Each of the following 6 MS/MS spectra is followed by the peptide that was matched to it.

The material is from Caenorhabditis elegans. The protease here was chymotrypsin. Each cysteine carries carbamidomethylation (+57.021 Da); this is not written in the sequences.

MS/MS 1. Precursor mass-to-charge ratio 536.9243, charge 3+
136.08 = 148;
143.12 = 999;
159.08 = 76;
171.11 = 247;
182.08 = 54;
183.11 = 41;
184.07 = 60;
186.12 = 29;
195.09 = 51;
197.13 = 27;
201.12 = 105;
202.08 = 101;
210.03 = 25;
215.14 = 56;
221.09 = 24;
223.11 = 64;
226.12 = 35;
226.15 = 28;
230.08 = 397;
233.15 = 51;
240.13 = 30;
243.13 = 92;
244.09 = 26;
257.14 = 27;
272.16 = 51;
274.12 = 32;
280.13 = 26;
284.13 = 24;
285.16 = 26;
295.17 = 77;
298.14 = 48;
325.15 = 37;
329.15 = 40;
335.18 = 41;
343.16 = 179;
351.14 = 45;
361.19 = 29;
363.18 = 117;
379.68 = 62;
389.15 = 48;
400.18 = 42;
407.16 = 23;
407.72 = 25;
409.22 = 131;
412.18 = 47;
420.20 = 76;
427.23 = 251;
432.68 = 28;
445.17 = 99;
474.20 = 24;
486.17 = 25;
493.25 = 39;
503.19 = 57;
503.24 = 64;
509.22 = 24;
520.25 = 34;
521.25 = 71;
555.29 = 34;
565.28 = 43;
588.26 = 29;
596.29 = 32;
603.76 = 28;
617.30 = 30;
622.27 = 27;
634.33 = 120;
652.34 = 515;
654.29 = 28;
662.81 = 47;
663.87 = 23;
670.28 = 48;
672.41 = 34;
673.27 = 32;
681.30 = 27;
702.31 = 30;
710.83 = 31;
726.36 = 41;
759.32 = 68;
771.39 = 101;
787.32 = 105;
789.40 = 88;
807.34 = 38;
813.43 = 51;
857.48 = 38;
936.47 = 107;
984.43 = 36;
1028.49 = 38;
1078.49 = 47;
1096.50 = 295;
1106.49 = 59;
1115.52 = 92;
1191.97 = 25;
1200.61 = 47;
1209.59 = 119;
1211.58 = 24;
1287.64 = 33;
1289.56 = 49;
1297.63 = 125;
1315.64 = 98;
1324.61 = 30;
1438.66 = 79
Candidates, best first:
1. AVNDICFHPQHGTL | 0.99
PTMs: only the fixed ones | Protein's organism: Caenorhabditis elegans | Residues whose order the peaks leave open: A1-V2, H11-G12, T13-L14
Interpreted peaks: {"a2": 143.12, "y6": 652.34, "internal-ND": 230.08, "y9": 1096.50, "y4": 427.23, "b2": 171.11, "internal-NDI": 343.16, "y4-H2O": 409.22, "y6-H2O": 634.33, "y10": 1209.59, "internal-HPQ": 363.18, "y8": 936.47, "internal-ND-CO": 202.08, "y7-H2O": 771.39, "internal-CFH": 445.17, "y7": 789.40, "y12": 1438.66, "internal-PQHG": 420.20, "internal-GT": 159.08, "internal-PQHGT": 521.25, "internal-NDIC": 503.19, "y2-H2O": 215.14, "y2": 233.15, "y3-H2O": 272.16, "internal-HG": 195.09, "internal-DIC": 389.15, "y11++": 662.81, "y9-H2O": 1078.49, "b4": 400.18, "internal-VND": 329.15, "internal-PQ": 226.12, "y5": 555.29, "y10-H2O++": 596.29, "internal-IC": 274.12, "y12-H2O++": 710.83, "y11": 1324.61, "b3": 285.16}

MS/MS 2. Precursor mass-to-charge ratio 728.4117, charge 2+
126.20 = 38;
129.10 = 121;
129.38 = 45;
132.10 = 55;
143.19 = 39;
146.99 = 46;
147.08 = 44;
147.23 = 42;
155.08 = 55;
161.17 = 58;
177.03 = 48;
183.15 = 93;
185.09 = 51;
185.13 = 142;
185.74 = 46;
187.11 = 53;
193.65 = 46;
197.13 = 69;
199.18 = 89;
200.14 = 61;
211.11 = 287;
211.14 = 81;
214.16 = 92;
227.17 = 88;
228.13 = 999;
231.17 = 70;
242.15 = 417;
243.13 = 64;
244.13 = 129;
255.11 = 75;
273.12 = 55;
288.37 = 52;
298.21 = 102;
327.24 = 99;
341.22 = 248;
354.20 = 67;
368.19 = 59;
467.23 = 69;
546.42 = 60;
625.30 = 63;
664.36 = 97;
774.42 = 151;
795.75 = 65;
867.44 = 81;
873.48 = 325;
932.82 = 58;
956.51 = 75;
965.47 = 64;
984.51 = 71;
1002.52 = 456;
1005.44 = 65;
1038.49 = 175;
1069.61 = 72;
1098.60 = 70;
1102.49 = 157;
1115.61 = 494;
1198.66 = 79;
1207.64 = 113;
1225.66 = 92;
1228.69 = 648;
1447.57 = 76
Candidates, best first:
1. VQIIEVRDQGSVL | 0.99
PTMs: none | Protein's organism: Caenorhabditis elegans | Residues whose order the peaks leave open: V1-Q2, R7-S11
Interpreted peaks: {"b2": 228.13, "y11": 1228.69, "y10": 1115.61, "y9": 1002.52, "internal-QI": 242.15, "y8": 873.48, "b2-NH3": 211.11, "b3": 341.22, "y7": 774.42, "internal-GSV": 244.13, "b11-H2O": 1207.64, "b11": 1225.66, "internal-QI-CO": 214.16, "internal-II-CO": 199.18, "internal-II": 227.17, "internal-QGS-H2O": 255.11, "y9-H2O": 984.51, "y2": 231.17, "internal-IE": 243.13, "a2": 200.14, "y1": 132.10, "internal-QGS": 273.12, "internal-SV": 187.11}

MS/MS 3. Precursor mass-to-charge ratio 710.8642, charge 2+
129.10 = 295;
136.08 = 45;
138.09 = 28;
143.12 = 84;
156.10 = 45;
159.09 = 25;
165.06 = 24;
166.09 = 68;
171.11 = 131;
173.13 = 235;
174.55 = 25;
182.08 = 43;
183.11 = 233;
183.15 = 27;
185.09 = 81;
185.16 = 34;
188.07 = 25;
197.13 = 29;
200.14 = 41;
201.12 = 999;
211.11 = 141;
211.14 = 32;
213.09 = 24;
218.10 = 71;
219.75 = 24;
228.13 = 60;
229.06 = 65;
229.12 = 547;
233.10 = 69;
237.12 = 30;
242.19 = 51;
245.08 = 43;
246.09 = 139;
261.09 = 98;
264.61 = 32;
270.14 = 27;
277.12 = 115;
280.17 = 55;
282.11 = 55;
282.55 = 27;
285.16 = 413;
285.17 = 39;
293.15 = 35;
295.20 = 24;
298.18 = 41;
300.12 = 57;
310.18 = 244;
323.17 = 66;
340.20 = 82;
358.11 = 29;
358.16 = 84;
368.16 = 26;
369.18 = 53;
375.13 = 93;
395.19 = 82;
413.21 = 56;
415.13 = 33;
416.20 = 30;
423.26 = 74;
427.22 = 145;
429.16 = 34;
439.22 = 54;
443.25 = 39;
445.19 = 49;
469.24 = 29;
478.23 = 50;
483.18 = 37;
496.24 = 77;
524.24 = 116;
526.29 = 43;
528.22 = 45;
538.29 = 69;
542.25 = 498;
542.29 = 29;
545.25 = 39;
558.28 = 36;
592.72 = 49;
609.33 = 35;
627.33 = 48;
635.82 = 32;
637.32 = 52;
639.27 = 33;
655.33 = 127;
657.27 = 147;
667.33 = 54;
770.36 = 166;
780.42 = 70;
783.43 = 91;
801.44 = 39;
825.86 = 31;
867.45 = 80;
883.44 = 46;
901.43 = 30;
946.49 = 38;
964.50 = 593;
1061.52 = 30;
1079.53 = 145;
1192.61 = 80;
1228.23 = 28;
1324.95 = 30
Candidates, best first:
1. EVIDPSLEDIKY | 0.99
PTMs: none | Protein's organism: Caenorhabditis elegans | Residues whose order the peaks leave open: E1-V2
Interpreted peaks: {"a2": 201.12, "y8": 964.50, "b2": 229.12, "internal-PSLED": 542.25, "y2": 310.18, "internal-PSLE": 427.22, "y9": 1079.53, "b2-H2O": 211.11, "internal-PSLEDI": 655.33, "internal-LED": 358.16, "y7": 867.45, "y10": 1192.61, "y3": 423.26, "y6": 780.42, "y4": 538.29, "internal-DPS": 300.12, "internal-IDPS": 413.21, "internal-PSL-H2O": 280.17, "internal-DPS-H2O": 282.11, "y5": 667.33, "b4-H2O": 439.22, "internal-SLED": 445.19, "b8": 883.44, "immonium Y": 136.08, "y1": 182.08, "internal-PSL": 298.18, "y8-H2O": 946.49, "y2-NH3": 293.15, "y9-H2O": 1061.52}

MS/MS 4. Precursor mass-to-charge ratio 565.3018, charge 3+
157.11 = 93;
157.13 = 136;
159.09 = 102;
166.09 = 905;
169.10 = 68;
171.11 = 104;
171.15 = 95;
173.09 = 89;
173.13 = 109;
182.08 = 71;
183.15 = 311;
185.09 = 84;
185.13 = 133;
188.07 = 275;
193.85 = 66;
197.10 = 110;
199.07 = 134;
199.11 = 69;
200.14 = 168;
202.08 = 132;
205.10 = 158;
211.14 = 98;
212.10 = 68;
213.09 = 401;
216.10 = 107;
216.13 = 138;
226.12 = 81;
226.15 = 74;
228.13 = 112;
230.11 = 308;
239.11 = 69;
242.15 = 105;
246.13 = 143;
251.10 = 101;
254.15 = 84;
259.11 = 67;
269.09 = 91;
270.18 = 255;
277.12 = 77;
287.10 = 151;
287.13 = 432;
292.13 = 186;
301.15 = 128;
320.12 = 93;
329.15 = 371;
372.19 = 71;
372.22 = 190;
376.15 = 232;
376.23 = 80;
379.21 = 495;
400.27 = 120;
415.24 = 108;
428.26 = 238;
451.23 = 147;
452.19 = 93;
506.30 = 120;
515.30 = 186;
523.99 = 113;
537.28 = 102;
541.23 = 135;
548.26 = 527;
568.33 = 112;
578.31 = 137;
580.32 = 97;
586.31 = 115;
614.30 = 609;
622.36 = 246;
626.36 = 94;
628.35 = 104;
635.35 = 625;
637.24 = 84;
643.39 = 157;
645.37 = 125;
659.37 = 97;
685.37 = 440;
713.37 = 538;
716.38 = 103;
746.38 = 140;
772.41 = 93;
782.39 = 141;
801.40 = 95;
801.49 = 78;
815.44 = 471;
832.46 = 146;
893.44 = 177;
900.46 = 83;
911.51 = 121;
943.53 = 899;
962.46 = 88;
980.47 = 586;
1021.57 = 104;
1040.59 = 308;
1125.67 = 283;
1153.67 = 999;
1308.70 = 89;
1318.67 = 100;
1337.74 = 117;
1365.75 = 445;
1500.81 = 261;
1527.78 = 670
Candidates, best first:
1. RGTISKGDKPIPDYF | 0.99
PTMs: none | Protein's organism: Caenorhabditis elegans | Residues whose order the peaks leave open: R1-I4, G7-D8, P12-D13
Interpreted peaks: {"b11": 1153.67, "y1": 166.09, "b9": 943.53, "b8": 815.44, "b13": 1365.75, "y2": 329.15, "b10": 1040.59, "a11": 1125.67, "b4": 428.26, "internal-PDY": 376.15, "b5": 515.30, "b6": 643.39, "y4": 541.23, "internal-KGD": 301.15, "a4": 400.27, "b11-H2O++": 568.33, "b2-NH3": 197.10, "b6-NH3": 626.36}

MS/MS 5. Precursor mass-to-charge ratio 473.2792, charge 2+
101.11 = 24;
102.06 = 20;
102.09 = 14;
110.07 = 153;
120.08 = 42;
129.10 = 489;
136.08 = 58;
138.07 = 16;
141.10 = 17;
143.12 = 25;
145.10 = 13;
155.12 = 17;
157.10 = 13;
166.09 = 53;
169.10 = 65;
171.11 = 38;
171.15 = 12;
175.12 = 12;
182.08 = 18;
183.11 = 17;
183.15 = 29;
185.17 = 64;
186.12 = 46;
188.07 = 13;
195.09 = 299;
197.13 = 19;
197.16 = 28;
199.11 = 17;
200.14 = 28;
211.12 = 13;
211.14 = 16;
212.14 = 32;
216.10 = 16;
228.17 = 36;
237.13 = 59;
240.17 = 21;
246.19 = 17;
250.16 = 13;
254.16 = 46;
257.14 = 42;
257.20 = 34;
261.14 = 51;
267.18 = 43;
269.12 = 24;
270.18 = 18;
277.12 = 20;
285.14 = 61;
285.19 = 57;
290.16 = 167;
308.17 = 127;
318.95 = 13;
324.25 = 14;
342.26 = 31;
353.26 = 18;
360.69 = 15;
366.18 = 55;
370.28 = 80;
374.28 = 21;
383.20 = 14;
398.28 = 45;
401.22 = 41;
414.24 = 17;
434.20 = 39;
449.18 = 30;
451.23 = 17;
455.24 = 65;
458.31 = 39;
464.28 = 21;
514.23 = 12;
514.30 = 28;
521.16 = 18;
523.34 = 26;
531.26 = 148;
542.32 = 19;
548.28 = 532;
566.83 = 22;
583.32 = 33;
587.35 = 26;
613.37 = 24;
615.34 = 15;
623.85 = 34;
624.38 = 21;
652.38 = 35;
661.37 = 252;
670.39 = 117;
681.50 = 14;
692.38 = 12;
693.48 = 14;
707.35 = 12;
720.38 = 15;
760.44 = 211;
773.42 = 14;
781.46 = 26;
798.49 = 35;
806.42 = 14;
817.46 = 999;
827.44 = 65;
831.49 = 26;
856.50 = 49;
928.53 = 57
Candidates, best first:
1. KGVIPREF | 0.99
PTMs: none | Protein's organism: Caenorhabditis elegans | Residues whose order the peaks leave open: R6-E7
Interpreted peaks: {"y7": 817.46, "y4": 548.28, "internal-GV-CO": 129.10, "y5": 661.37, "y6": 760.44, "y4-NH3": 531.26, "a4": 370.28, "b2-NH3": 169.10, "b3": 285.19, "y1": 166.09, "internal-PR": 254.16, "b2": 186.12, "b4": 398.28, "b3-H2O": 267.18, "immonium F": 120.08, "y3-NH3": 434.20, "a3": 257.20, "internal-IP-CO": 183.15, "a1": 101.11, "p-H2O++": 464.28, "immonium E": 102.06, "y2-H2O": 277.12, "internal-GVI": 270.18, "y3": 451.23, "internal-IP": 211.14, "internal-PRE": 383.20, "internal-GV": 157.10}

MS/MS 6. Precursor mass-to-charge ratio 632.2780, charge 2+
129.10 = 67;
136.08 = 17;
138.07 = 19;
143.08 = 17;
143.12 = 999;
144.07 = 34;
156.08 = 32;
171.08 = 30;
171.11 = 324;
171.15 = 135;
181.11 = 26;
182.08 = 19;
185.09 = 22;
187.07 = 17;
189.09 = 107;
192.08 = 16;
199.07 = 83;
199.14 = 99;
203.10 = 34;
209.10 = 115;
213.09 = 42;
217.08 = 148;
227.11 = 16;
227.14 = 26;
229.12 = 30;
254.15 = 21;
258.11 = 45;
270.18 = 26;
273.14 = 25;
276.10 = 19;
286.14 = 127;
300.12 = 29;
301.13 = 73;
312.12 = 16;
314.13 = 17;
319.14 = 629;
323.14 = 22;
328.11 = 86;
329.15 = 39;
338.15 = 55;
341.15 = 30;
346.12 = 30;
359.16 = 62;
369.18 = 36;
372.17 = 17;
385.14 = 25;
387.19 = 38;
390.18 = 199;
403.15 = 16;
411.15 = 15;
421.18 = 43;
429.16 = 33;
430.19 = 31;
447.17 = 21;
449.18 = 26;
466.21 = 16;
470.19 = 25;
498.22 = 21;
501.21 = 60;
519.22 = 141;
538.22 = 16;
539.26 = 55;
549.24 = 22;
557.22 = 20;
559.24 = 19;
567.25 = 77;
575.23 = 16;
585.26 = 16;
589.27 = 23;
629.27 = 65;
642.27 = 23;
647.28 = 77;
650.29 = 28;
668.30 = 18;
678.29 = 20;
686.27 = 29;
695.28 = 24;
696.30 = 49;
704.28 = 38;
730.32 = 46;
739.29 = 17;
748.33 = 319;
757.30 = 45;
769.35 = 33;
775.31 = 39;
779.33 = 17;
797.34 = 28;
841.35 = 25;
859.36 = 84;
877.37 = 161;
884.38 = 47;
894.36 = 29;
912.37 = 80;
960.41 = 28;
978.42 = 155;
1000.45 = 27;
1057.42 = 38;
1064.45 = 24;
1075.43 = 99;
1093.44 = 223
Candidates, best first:
1. GIDTETQEAHY | 0.99
PTMs: none | Protein's organism: Caenorhabditis elegans | Residues whose order the peaks leave open: G1-I2
Interpreted peaks: {"a2": 143.12, "y2": 319.14, "b2": 171.11, "y6": 748.33, "y9": 1093.44, "y3": 390.18, "y7": 877.37, "y8": 978.42, "internal-DT": 217.08, "y4": 519.22, "b3": 286.14, "internal-AH": 209.10, "internal-DT-CO": 189.09, "y9-H2O": 1075.43, "internal-DTE-H2O": 328.11, "y7-H2O": 859.36, "internal-DT-H2O": 199.07, "y5": 647.28, "y2-H2O": 301.13, "y5-H2O": 629.27, "internal-ETQ": 359.16, "y4-H2O": 501.21, "internal-EAH": 338.15, "y6-H2O": 730.32, "internal-QE": 258.11, "internal-QEA": 329.15, "b4": 387.19, "b4-H2O": 369.18, "internal-TQEA": 430.19, "internal-ETQ-H2O": 341.15, "internal-ID": 229.12, "internal-DTE": 346.12, "y8-H2O": 960.41, "internal-AH-CO": 181.11, "b5-H2O": 498.22, "internal-DTET": 447.17, "y1": 182.08, "y3-H2O": 372.17, "immonium Y": 136.08, "internal-QEAH": 466.21, "y9-H2O++": 538.22}